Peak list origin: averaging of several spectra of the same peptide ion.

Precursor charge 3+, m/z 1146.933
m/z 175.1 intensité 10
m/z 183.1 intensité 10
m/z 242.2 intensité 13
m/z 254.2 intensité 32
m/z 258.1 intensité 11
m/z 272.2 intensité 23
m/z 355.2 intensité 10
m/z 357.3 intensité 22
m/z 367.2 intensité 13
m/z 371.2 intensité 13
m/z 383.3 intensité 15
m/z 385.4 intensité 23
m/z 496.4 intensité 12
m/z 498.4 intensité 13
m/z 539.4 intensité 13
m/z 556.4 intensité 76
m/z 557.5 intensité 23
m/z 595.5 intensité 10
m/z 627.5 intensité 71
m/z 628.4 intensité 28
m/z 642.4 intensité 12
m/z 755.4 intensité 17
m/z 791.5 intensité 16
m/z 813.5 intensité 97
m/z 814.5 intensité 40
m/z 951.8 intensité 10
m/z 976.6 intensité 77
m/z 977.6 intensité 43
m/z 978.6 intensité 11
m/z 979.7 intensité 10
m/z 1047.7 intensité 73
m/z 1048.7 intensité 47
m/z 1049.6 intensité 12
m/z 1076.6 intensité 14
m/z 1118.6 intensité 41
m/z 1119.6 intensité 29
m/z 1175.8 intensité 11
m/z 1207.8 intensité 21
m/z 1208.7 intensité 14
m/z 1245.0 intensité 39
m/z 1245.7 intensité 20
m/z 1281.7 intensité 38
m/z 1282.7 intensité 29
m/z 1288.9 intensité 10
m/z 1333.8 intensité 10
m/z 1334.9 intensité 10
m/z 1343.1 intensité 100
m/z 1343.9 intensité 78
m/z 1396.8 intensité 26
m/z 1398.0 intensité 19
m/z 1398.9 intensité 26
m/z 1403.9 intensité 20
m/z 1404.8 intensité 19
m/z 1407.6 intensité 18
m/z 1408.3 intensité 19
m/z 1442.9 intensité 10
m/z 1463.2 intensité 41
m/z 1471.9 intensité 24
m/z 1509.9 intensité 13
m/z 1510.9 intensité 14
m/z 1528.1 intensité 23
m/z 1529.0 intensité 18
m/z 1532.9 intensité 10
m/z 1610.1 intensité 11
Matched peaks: 1343.1: y24^2+; 813.5: y8; 976.6: y9; 556.4: y6; 1047.7: y10; 627.5: y7; 977.6: y9 M+1; 1118.6: y11; 814.5: y8 M+1; 1245.0: y22^2+; 1281.7: y12; 254.2: b3-18; 1119.6: y11 M+1; 1282.7: y12 M+1; 628.4: y7 M+1; 1396.8: y13; 557.5: y6 M+1; 272.2: b3; 385.4: b4; 1528.1: y27^2+; 357.3: a4; 1398.0: y13 M+1; 1407.6: y25^2+; 755.4: b7 or y14^2+; 1510.9: y14 M+1; 539.4: y6-17; 498.4: b5; 371.2: y4-17; 367.2: b4-18; 1509.9: y14; 175.1: y1; 1333.8: b12 or y24-18^2+
First choice: LSAILQEPVPERPDWVVIDYAAYWAPAAAAR
Probability correct: 0.99
Runners-up: n/a
Theoretical neutral mass: 3437.7772 Da; Matched intensity: 66%; Bonds covered: 16 of 30

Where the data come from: The sample comes from Zea mays. The fragmentation method was HCD. Fragments were measured at unit resolution, so match them within 0.5 m/z.